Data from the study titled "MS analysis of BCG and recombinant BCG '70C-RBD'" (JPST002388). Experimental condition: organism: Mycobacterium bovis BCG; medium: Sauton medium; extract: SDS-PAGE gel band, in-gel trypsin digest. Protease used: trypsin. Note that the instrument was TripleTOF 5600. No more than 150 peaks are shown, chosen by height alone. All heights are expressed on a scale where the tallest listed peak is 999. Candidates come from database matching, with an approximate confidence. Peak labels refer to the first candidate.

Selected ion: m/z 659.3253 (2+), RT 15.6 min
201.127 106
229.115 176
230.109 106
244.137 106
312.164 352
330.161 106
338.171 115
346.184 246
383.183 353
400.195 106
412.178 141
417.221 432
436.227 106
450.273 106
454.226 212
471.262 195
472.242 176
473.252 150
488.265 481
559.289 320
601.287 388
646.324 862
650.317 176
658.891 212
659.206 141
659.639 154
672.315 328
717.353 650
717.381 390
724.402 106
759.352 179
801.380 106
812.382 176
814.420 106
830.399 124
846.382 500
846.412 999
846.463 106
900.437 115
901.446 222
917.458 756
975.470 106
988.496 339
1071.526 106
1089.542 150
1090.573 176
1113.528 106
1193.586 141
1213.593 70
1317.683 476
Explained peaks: a2 201.127 | b2 229.115 | b3 330.161 | y3 346.184 | y4-17 400.195 | y4 417.221 | b5-18 454.226 | b5 472.242 | y5 488.265 | y6 559.289 | b6 601.287 | y7 646.324 | prec-18^2 650.317 | b7 672.315 | y8 717.353 | b8 759.352 | b9-18 812.382 | b9 830.399 | y9 846.412 | y10-17 900.437 | b10 901.446 | y10 917.458 | y11 988.496 | y12-18 1071.526 | y12 1089.542
Possible identities:
  DLTAAEASAAANGR: very high, 99%
Matched intensity: 63%
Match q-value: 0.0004